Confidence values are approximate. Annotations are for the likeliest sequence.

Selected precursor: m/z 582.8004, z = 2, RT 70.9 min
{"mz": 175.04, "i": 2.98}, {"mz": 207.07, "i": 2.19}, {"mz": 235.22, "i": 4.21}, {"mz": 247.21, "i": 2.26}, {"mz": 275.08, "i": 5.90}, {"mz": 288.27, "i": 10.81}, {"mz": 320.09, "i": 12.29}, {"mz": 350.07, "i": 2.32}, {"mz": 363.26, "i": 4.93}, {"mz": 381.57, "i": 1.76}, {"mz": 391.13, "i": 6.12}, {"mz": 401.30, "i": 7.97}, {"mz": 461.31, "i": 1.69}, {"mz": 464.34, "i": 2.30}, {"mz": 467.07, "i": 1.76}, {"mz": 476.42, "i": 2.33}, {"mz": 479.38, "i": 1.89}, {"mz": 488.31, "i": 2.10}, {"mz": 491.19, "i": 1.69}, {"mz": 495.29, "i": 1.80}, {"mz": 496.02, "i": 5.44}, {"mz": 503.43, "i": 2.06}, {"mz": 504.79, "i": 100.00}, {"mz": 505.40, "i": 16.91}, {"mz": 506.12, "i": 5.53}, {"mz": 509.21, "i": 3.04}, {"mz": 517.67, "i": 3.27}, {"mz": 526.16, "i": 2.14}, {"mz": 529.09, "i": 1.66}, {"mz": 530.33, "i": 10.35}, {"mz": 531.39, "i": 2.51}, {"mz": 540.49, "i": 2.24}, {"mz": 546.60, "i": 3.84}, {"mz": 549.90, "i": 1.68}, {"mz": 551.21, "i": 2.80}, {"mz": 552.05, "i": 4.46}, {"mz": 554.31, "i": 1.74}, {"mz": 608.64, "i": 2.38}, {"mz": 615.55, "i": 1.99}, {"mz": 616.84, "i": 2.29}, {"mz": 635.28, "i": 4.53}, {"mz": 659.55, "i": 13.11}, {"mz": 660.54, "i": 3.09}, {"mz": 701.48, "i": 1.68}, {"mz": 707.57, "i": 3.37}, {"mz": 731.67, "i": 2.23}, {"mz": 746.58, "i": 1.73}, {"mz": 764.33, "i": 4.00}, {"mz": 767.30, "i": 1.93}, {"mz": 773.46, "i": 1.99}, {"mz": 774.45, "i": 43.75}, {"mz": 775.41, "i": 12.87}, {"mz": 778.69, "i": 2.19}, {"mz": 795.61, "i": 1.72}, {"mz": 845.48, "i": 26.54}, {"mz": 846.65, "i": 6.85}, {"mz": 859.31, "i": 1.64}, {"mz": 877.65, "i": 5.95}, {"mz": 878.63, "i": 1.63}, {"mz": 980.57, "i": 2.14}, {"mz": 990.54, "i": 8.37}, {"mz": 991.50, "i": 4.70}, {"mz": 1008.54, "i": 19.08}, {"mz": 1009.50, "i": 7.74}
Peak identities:
175.04  y(1)
288.27  y(2)
320.09  b(3)
363.26  a(4)
391.13  b(4)
401.30  y(3)
488.31  b(5)-H2O
504.79  y(8)++
506.12  b(5)
530.33  y(4)
531.39  y(4) isotope
635.28  b(6)
659.55  y(5)
660.54  y(5) isotope
764.33  b(7)
774.45  y(6)
775.41  y(6) isotope
845.48  y(7)
846.65  y(7) isotope
990.54  b(9)
1008.54  y(8)
1009.50  y(8) isotope
Top candidate: GVYADEEILR 99%
Modified residues: none
Elemental formula: C51H81N13O18
Calculated mass: 1163.5823 Da
Mass error: +3.4 ppm
Share of listed intensity explained: 72%
Neutral mass: 1163.586 Da
Residues whose order the peaks leave open: G1-V2

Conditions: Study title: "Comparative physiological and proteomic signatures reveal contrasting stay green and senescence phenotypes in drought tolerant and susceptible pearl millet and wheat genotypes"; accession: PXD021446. Organisms in this study: Triticum aestivum and [Pennisetum] glaucum subsp. monodii. Conditions of this sample: extract: total protein, SDS-PAGE pre-fractionated, in-gel tryptic digest. The enzyme used for digestion was trypsin. Instrument: LTQ Orbitrap Elite, CID. The fragment scans are low resolution (about ±0.5 m/z).